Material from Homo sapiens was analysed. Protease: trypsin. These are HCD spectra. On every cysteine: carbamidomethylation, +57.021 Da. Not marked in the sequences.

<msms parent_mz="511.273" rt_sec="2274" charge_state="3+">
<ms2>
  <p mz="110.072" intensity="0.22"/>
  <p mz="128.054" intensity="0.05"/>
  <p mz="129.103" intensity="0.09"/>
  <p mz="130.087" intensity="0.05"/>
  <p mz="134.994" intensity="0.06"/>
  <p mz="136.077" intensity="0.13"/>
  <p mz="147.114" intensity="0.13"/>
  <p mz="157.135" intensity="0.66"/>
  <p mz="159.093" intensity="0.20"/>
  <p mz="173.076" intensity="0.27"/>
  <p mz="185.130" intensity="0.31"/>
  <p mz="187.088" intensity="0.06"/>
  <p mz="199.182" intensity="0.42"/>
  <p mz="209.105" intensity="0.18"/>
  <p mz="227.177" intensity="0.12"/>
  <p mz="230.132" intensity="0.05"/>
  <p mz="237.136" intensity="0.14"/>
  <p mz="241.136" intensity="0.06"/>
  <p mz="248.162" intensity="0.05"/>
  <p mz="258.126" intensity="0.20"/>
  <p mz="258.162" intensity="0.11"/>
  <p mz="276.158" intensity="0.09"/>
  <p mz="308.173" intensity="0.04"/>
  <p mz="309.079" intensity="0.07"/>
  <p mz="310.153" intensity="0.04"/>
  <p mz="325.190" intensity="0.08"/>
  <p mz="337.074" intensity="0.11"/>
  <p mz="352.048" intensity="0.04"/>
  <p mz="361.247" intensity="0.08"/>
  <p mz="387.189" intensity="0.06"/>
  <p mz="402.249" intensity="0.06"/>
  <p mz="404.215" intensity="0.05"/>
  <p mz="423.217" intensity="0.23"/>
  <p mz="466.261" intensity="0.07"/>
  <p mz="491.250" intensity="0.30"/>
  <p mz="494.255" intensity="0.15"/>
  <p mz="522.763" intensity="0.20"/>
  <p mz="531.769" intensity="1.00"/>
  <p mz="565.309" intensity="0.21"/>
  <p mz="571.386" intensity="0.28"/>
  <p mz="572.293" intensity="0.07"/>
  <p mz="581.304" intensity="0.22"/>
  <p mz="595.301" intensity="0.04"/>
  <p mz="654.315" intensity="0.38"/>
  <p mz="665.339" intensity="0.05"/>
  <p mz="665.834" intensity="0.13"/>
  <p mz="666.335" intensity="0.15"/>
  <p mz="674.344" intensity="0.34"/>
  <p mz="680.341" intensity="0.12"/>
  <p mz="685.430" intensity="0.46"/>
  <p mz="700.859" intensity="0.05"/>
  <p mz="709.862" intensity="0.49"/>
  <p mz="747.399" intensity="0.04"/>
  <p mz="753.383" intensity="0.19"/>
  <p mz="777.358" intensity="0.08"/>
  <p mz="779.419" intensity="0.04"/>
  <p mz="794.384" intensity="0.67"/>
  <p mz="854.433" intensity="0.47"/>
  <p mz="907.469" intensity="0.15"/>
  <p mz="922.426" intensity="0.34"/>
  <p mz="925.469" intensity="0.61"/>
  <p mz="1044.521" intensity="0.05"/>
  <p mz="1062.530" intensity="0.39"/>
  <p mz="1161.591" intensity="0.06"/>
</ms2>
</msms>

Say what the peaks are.
ion	m/z
y9^2	531.769
a2	157.135
y8	925.469
y12^2	709.862
y7	854.433
y9	1062.530
y5	654.315
y11^2	674.344
b2	185.130
y4	491.250
int(WVH)	423.217
Imm-H	110.072
y10^2	581.304
int(AW)	258.126
Imm-W	159.093
y9-H2O^2	522.763
y6	753.383
int(HA)	209.105
y11-NH3^2 iso1	666.335
int(AWVH)	494.255
int(VH)	237.136
y1	147.114
y11-NH3^2	665.834
Imm-Y	136.077
y1-H2O	129.103
y2	276.158
y10-H2O^2	572.293
y10	1161.591
y3-NH3	387.189
y12-H2O^2	700.859
y1-NH3	130.087
int(AW-CO)	230.132
y3	404.215
y11-H2O^2	665.339
y9-H2O	1044.521
int(VHA)	308.173
b7	779.419
int(HAT)	310.153

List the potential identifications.
LAWVHATVYSQEK (prob. 0.99)
Likely interfering peptide: LLNDYLNR, 2+, precursor 510.78. Ions: b2 227.177, y3 402.249, y5 680.341, y6 794.384, y7 907.469